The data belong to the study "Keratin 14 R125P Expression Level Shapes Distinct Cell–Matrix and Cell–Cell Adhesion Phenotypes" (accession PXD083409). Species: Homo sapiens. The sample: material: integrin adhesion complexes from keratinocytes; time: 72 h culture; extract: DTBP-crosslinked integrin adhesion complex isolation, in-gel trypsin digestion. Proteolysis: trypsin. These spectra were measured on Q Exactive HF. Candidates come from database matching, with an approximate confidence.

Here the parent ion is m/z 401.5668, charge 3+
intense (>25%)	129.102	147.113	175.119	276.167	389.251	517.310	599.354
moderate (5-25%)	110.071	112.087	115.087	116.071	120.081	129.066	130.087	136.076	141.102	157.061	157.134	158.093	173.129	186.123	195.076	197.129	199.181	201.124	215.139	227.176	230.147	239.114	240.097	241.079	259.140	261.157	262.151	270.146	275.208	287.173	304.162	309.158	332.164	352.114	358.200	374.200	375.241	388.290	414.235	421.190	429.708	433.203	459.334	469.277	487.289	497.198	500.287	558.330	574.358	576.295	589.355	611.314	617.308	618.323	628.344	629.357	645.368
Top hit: TK[Carbamidomethyl]SLAQQLTR (about even) / [Carbamidomethyl]-TKSLAQQLTR (less likely)
Measured neutral mass: 1201.679 Da
Labelled peaks (top candidate): 112.087: imm. R-NH3, 158.093: y1-NH3, 175.119: y1, 186.123: y3-H2O++, 259.140: y2-NH3, 270.146: b2-NH3, 276.167: y2, 287.173: b2, 374.200: b3, 389.251: y3, 469.277: b4-H2O, 487.289: b4, 500.287: y4-NH3, 517.310: y4, 558.330: b5, 628.344: y5-NH3, 645.368: y5